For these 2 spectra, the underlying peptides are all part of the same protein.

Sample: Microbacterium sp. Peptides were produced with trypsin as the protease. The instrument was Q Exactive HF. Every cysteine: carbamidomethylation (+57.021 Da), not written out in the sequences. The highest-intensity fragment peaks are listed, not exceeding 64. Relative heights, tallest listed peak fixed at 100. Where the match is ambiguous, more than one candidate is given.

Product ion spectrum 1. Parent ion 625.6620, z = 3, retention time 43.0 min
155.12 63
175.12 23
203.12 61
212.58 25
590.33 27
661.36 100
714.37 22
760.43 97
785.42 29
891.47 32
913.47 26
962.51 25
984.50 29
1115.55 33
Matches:
  VLRSEEAQAMVASEAKR (secure)
Peak identities:
mz,ion
175.12,y1
590.33,y5
661.36,y6
714.37,b6
760.43,y7
785.42,b7
891.47,y8
913.47,b8
962.51,y9
984.50,b9
1115.55,b10

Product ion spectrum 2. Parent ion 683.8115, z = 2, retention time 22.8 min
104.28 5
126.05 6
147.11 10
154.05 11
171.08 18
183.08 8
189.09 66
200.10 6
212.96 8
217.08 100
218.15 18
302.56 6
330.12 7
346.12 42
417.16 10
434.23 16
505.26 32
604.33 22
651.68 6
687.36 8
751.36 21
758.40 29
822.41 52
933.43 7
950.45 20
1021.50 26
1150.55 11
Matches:
  SEEAQAM(ox)VASEAK (secure)
Peak identities:
mz,ion
147.11,y1
189.09,a2
200.10,int AQ
217.08,b2
218.15,y2
346.12,b3
417.16,b4
434.23,y4
505.26,y5
604.33,y6
687.36,y7-CH4SO
751.36,y7
822.41,y8
933.43,y9-NH3
950.45,y9
1021.50,y10
1150.55,y11

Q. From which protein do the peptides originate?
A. 30S ribosomal protein S6 (rpsF, A0ACD4B662, Microbacterium maritypicum).

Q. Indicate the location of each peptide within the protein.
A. VLRSEEAQAMVASEAKR (91-107), SEEAQAMVASEAK (94-106).

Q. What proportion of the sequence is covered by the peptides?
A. 17 of 122 amino acid residues (14%).